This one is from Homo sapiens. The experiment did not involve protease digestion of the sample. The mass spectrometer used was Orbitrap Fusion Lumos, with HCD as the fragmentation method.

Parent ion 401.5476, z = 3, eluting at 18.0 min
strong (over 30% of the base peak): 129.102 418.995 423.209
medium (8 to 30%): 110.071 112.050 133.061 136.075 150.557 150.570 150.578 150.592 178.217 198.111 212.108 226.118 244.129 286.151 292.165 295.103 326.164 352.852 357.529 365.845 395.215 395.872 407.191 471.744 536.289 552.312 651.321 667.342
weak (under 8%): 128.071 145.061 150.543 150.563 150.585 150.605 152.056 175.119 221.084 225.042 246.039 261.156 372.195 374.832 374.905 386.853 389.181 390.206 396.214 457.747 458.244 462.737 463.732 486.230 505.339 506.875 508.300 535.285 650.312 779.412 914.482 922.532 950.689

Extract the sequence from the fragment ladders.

Neutral mass 1201.621 Da (precursor m/z 401.5476, 3+).

y series, read from the C-terminus, beginning at water plus a proton (19.018):
y1 133.061: +114.043 = N
y2 261.156: +128.095 = K
y4 552.312: +291.156 = tentatively K + Y, order unknown
y5 667.342: +115.030 = D
End of the y ladder to MH+: 535.29 = a gap, left open

b ladder as read from the N-terminus, with a proton (1.007) as the base:
b2 286.151: +285.144 = tentatively E + R, or V + W, order unknown
b3 423.209: +137.058 = H
b4 536.289: +113.080 = L/I
b5 651.321: +115.032 = D
b6 779.412: +128.091 = K
Remainder from the last b ion to MH+ minus water: 405.21 = a gap, left open

Across the two ladders, b 779.412 to the complement of y 261.156: 163.07 = Y

Sequence with mass gaps: [gap 285.144]HLDKYKN. Each L may be isoleucine.

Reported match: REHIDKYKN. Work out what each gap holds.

Gap 285.144 -> RE (285.144)
Total: 1201.620 Da calculated, 1201.621 Da from the precursor.

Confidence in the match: very high, 99%
Annotation: H immonium (110.071); y_1 (133.061); Y immonium (136.075); b_3++ (212.108); y_2-NH3 (244.129); y_2 (261.156); b_2 (286.151); internal KY (292.165); b_5++ (326.164); a_3 (395.215); precursor-NH3+++ (395.872); y_3-NH3 (407.191); b_3 (423.209); b_7-H2O++ (462.737); b_7++ (471.744); a_4 (508.300); y_4-NH3 (535.285); b_4 (536.289); y_4 (552.312); y_5-NH3 (650.312); b_5 (651.321); y_5 (667.342); b_6 (779.412)